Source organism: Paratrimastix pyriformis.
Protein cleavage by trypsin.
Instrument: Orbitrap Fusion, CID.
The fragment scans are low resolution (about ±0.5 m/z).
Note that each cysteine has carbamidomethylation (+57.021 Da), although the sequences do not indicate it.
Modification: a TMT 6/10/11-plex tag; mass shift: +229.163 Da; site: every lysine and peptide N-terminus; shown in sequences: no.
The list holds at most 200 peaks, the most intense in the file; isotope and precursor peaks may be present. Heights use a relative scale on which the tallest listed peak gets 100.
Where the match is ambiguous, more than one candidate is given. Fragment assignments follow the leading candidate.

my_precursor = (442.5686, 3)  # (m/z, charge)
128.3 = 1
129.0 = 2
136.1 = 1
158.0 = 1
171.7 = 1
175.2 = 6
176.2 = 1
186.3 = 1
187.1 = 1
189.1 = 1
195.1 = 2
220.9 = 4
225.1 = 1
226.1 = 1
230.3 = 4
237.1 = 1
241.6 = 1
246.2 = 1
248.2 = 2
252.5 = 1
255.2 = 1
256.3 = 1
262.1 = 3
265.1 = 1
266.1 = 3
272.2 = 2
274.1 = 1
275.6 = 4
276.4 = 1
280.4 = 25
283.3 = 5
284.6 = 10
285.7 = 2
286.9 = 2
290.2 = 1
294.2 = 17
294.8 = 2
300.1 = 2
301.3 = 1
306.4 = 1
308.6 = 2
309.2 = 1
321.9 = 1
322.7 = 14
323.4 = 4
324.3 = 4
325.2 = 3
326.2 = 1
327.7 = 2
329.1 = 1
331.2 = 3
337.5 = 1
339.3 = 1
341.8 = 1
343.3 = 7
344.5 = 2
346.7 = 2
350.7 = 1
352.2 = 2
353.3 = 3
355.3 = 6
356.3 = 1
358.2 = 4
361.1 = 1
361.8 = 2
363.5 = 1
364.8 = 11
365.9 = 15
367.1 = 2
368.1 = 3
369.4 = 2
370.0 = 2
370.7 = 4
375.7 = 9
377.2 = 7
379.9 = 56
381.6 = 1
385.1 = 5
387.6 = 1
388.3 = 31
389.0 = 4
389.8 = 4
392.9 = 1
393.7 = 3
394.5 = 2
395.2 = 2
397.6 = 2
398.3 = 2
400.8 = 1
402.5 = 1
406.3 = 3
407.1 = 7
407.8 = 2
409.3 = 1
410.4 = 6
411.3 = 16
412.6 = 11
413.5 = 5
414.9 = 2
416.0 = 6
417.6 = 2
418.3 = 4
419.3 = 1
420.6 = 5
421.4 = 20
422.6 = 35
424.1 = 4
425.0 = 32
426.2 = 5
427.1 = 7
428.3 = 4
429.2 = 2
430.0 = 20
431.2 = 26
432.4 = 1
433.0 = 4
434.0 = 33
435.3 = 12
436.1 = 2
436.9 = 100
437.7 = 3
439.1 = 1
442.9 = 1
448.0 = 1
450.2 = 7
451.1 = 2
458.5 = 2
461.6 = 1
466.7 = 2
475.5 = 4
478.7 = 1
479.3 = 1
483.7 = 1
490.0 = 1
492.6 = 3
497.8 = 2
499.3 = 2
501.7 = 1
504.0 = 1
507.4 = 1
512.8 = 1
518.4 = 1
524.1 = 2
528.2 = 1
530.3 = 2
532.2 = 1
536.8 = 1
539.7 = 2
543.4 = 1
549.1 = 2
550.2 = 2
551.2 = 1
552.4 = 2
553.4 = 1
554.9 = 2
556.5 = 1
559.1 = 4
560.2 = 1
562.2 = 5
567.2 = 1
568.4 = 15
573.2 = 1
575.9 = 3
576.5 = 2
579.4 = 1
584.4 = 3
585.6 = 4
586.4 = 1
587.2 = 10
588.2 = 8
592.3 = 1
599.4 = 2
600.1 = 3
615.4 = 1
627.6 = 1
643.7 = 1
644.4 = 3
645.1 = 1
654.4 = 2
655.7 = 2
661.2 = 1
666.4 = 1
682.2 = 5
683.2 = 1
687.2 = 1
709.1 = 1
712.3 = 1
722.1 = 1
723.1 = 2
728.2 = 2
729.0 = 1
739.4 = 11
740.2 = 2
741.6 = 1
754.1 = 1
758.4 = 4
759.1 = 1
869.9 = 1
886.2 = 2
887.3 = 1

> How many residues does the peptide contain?
It contains 10 residues.

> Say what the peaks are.
175.2 -> y1 +R; 343.3 -> y3 +PA; 568.4 -> y5 +QP; 284.6 -> y5(2+); 739.4 -> y7 +GN; 450.2 -> b2 +GY; 587.2 -> b3 +H; 294.2 -> b3(2+); 644.4 -> b4 +G; 322.7 -> b4(2+); 758.4 -> b5 +N; 379.9 -> b5(2+); 436.9 -> precursor-H2O(3+); 451.1 -> b2 M+1

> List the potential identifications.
{"GYHGNQPPAR": "high"}

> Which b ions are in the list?
b2, b3, b4 and b5.

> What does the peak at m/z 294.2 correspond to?
m/z 294.2: b3(2+), the first 3 residues (GYH), charge 2+.

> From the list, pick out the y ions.
y1, y3, y5 and y7.

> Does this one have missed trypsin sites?
None.